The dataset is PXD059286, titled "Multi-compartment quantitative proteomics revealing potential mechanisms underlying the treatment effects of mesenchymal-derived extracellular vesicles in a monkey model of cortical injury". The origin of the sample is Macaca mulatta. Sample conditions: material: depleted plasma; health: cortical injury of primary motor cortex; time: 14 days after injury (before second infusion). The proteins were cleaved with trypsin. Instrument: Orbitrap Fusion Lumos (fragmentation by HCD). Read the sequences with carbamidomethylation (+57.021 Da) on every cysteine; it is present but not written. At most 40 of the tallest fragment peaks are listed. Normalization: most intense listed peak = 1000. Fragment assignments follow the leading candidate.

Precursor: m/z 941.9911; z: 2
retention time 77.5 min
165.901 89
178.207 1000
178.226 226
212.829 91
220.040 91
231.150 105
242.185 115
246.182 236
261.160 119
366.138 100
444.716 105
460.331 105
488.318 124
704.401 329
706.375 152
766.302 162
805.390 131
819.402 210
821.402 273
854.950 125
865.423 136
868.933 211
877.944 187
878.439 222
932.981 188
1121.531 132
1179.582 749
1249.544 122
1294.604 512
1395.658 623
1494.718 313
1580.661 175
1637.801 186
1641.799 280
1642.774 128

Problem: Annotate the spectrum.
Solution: 246.182: y2 +VK, 706.375: y6, 1179.582: y10, 1294.604: y11 +N[Deamidated], 1395.658: y12 +T, 1494.718: y13 +V, 1641.799: y14 +F, 821.402: y14^2+, 877.944: y15^2+ +L, 242.185: b2 +KL, 488.318: b4 +FV, 704.401: b6 +TN[Deamidated], 1637.801: b14, 819.402: b14^2+, 868.933: b15^2+ +V, 460.331: a4, 932.981: precursor-H2O^2+, 261.160: int LF, 878.439: y15^2+ 13C

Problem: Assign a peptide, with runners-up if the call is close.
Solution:
1. KLFVTN[Deamidated]GERMPFSEVK, probability 99%

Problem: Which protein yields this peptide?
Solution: Mannose-binding protein C (MBL1, A0A5F7ZTL1), residues 138 to 153; number of other genes with the same peptide: 1.

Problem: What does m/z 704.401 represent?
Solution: The signal at m/z 704.401 corresponds to b6, namely the first 6 residues (KLFVTN), charge 1+.

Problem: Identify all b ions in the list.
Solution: b2, b4, b6, b14 and b15.

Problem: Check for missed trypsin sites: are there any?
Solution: 2 missed, following K1 and R9.